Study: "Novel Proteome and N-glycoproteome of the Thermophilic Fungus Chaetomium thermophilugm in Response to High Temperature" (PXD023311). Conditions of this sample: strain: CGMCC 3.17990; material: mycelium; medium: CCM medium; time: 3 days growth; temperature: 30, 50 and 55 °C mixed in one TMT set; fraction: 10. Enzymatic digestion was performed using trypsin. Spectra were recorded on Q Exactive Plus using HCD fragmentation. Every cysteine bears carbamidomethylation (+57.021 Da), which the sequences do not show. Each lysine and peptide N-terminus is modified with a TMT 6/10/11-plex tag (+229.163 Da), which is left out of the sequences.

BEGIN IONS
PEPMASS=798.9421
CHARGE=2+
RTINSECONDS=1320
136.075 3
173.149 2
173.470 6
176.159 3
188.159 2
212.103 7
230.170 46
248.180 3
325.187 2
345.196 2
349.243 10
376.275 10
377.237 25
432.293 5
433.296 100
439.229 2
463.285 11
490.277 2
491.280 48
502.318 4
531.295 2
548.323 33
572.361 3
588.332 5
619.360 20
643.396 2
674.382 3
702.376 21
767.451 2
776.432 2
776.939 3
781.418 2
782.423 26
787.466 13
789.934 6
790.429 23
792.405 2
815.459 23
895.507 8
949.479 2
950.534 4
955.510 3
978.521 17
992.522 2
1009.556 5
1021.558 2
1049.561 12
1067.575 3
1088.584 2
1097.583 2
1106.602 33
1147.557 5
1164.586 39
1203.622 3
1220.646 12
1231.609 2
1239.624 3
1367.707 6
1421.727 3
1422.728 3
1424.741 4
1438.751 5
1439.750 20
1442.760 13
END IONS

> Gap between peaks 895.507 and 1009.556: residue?
Between the peaks lies a gap of 114.049, matching asparagine (N), for which the residue mass is 114.043.

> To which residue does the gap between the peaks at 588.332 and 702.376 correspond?
gap=114.044; residue=asparagine (N); residue mass=114.043

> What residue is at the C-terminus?
That is lysine (K).

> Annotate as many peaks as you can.
ion	m/z
y(1)+	376.275
y(2)+	433.296
y(3)+	548.323
y(4)+	619.360
y(5)+	782.423
y(6)+	895.507
y(7)+	1009.556
y(8)+	1106.602
y(9)+	1220.646
b(1)+	377.237
b(2)+	491.280
b(3)+	588.332
b(4)+	702.376
b(5)+	815.459
b(6)+	978.521
b(7)+	1049.561
b(8)+	1164.586
y(3)-NH3+	531.295
y(7)-NH3+	992.522
b(8)-NH3+	1147.557
a(1)+	349.243
a(2)+	463.285
a(4)+	674.382
a(5)+	787.466
a(6)+	950.534
a(7)+	1021.558
p-H2O++	789.934
p-NH3++	790.429
int. NP	212.103
int. PNI	325.187
int. NPNI	439.229
imm(Y)	136.075
intact tag	230.170

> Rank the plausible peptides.
FNPNIYAN[Deamidated]GK [0.99]

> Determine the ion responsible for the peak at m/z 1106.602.
The peak at m/z 1106.602 is the ion y(8)+, which here means the last 8 residues (PNIYANGK), charge 1+.